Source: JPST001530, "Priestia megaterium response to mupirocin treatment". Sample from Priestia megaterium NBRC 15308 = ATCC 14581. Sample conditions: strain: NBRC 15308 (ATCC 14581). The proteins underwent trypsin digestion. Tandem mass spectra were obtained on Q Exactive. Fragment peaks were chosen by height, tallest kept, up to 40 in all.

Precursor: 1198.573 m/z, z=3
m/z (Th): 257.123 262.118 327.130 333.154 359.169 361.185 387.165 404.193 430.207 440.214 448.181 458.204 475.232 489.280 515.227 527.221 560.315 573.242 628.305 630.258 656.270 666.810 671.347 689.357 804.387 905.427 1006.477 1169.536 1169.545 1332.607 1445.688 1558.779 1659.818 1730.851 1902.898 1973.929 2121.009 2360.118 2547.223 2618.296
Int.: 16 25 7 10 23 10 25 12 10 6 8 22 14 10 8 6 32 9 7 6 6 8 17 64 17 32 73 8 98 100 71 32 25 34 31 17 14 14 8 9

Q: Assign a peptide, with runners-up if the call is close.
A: AAFNADTDGLAGIQQFAGDATLLYYTTDEAKEGR, probability 0.99

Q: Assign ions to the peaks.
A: 1332.61 -> y11 | 1169.55 -> y10 | 1006.48 -> y9 | 1445.69 -> y12 | 689.36 -> y6 | 1730.85 -> y15 | 905.43 -> y8 | 1558.78 -> y13 | 560.32 -> y5 | 1902.90 -> y17 | 1659.82 -> y14 | 262.12 -> FN internal | 387.17 -> b4-NH3 | 458.20 -> b5-NH3 | 1973.93 -> y18 | 671.35 -> y6-H2O | 804.39 -> y7 | 257.12 -> QQ internal | 2360.12 -> y21-NH3 | 475.23 -> b5 | 2121.01 -> y19 | 404.19 -> b4 | 333.15 -> AFN internal | 489.28 -> y4 | 361.19 -> y3 | 2618.30 -> y24 | 2547.22 -> y23 | 448.18 -> FNAD internal | 666.81 -> y11++

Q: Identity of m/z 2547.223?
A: The ion at m/z 2547.223 is y23, corresponding to the last 23 residues (GIQQFAGDATLLYYTTDEAKEGR), charge 1+.

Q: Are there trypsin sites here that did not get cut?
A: Cleavage did not occur after K31; the total is 1.

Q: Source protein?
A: 1,4-dihydroxy-2-naphthoyl-CoA synthase (menB, A0A0B6AH84), residues 221 to 254.

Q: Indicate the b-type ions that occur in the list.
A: b4 and b5.